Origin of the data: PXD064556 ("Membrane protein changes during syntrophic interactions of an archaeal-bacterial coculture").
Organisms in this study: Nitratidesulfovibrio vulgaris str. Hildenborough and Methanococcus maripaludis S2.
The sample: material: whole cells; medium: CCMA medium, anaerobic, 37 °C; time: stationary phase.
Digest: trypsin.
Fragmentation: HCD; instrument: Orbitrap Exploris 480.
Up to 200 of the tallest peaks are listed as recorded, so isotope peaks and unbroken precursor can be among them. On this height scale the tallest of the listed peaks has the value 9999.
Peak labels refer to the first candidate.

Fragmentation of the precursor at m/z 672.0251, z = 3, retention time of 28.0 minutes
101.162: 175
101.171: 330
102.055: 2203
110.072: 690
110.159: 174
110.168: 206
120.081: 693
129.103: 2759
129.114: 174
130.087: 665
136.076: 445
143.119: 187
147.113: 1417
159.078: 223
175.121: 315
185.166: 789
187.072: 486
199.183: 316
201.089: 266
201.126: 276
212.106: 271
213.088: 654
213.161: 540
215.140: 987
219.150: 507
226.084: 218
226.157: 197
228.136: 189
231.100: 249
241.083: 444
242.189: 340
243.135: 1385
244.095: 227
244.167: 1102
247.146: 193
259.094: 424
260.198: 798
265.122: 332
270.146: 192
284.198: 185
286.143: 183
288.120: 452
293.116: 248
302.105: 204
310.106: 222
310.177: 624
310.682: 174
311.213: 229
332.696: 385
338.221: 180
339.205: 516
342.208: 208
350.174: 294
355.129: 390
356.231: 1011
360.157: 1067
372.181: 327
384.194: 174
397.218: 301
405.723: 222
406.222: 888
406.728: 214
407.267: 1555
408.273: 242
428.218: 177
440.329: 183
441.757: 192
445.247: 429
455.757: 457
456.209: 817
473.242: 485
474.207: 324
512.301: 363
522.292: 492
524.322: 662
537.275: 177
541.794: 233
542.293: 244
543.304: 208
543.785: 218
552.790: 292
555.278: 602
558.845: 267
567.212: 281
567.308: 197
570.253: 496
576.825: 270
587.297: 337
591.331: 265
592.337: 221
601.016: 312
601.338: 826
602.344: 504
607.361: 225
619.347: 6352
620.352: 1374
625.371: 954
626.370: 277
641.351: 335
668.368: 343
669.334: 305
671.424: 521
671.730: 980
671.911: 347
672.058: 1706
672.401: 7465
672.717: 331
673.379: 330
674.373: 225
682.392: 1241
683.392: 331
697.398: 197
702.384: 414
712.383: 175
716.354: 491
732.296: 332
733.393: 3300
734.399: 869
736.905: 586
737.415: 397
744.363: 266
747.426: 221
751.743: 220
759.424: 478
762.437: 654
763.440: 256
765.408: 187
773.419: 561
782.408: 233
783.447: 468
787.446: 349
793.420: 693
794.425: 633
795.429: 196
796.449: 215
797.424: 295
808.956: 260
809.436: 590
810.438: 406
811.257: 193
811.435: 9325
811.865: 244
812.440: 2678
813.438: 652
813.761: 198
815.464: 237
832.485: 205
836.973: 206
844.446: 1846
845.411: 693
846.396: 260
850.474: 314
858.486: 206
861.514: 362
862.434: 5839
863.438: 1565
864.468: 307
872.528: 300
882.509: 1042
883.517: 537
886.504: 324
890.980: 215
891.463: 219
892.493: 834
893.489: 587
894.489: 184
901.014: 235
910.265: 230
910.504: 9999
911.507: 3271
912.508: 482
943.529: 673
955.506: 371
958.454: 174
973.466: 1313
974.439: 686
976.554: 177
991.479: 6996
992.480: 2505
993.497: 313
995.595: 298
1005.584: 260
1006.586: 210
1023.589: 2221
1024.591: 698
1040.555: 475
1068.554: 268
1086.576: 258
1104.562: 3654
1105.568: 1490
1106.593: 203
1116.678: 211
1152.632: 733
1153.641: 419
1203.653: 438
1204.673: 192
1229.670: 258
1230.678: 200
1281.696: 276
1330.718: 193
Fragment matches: 102.055 imm E, 120.081 imm F, 129.103 y1-H2O, 130.087 y1-NH3, 147.113 y1, 159.078 int. TG, 185.166 int. VL-CO, 187.072 int. GE, 212.106 int. NP, 213.088 int. PD, 213.161 int. VL, 215.140 int. LE-CO, 226.084 int. EN-H2O, 228.136 int. LN, 231.100 int. EE-CO, 241.083 int. EE-H2O, 242.189 b2, 243.135 int. LE, 244.095 int. EN, 259.094 int. EE, 260.198 y2, 270.146 int. PAT, 286.143 int. GEV, 288.120 int. TGE, 310.177 y5^2, 332.696 b7-H2O^2, 338.221 b3-H2O, 339.205 b3-NH3, 356.231 b3, 360.157 int. PDF, 372.181 int. LEE, 397.218 b8-H2O^2, 406.222 b8^2, 407.267 y3, 408.273 y3 13C, 455.757 b9^2, 456.209 int. PATGE, 473.242 int. PDFL, 512.301 b10^2, 522.292 y4, 524.322 b5, 543.785 y9-H2O^2, 552.790 y9^2, 555.278 int. PATGEV, 576.825 b11^2, 601.338 y5-H2O, 602.344 y5-H2O 13C, 607.361 b6-H2O, 619.347 y5, 620.352 y5 13C, 625.371 b6, 626.370 b6 13C, 682.392 b7, 683.392 b7 13C, 733.393 y6, 734.399 y6 13C, 793.420 b8-H2O, 794.425 b8-H2O 13C, 795.429 b8-H2O 13C2, 811.435 b8, 812.440 b8 13C, 813.438 b8 13C2, 845.411 y7-NH3, 862.434 y7, 863.438 y7 13C, 882.509 a9, 883.517 a9 13C, 892.493 b9-H2O, 893.489 b9-H2O 13C, 894.489 b9-H2O 13C2, 910.504 b9, 911.507 b9 13C, 912.508 b9 13C2, 973.466 y8-H2O, 991.479 y8, 992.480 y8 13C, 995.595 a10, 1005.584 b10-H2O, 1006.586 b10-H2O 13C, 1023.589 b10, 1024.591 b10 13C, 1104.562 y9, 1105.568 y9 13C, 1152.632 b11, 1153.641 b11 13C
Rank 1: KLNPATGEVLEENPDFLK
How sure: very strong, 99%
Modifications: none
Elemental formula: C90H144N22O30
Calculated mass: 2013.0419 Da
Explained intensity: 70%
Cleavages seen: 15 of 17
Protein: Elongation factor 1-alpha (tuf, Q6LXI1)
Position in protein: 360-377
Order not fixed by the main ion series: K1-L2, P4-A5